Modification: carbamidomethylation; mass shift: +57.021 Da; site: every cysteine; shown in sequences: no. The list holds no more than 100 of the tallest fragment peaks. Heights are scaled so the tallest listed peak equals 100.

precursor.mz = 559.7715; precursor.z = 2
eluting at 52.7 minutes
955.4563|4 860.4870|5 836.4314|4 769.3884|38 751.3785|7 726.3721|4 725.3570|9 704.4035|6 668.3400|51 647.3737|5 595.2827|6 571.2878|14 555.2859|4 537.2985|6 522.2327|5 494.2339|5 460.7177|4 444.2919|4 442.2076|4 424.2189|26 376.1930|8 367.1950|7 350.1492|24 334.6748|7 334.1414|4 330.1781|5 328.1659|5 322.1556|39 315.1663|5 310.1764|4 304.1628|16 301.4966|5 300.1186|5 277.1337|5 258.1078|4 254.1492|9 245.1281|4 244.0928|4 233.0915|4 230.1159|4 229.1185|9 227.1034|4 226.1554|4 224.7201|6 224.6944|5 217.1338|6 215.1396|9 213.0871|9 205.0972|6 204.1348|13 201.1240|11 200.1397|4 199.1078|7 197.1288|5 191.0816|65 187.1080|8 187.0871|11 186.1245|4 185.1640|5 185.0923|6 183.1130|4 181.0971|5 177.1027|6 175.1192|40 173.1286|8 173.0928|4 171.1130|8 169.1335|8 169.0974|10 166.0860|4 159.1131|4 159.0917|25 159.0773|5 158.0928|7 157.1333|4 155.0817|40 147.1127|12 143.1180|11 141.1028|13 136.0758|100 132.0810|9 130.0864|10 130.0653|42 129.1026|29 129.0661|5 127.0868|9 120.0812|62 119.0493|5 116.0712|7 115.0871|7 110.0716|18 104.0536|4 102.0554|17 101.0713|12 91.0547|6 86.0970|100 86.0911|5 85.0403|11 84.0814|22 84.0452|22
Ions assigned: 147.11 y1 +K, 310.18 y2 +Y, 367.20 y3 +G, 424.22 y4 +G, 571.29 y5 +F, 668.34 y6 +P, 334.67 y6++, 769.39 y7 +T, 350.15 b2 +YW, 129.10 y1-H2O, 130.09 y1-NH3, 751.38 y7-H2O, 376.19 y7-H2O++, 322.16 a2, 522.23 int(PFGGY), 84.08 imm K-NH3, 120.08 imm F, 136.08 imm Y, 159.09 imm W
Putative peptide: YWTPFGGYK 99%
Elemental formula: C57H71N11O13; Calculated mass: 1117.5233 Da; Intensity explained: 38%; Cleavages seen: 7 of 8; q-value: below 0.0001; Protein: Aldehyde dehydrogenase family protein (OGH68_06725, A0ABY6I5C3); Taxon: Streptomyces peucetius; Residues whose order the peaks leave open: Y1-W2

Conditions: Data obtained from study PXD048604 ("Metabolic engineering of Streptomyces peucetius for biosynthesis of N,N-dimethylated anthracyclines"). Species sampled: Streptomyces peucetius subsp. caesius. Proteolysis: trypsin. Instrument and fragmentation method: Q Exactive HF, HCD.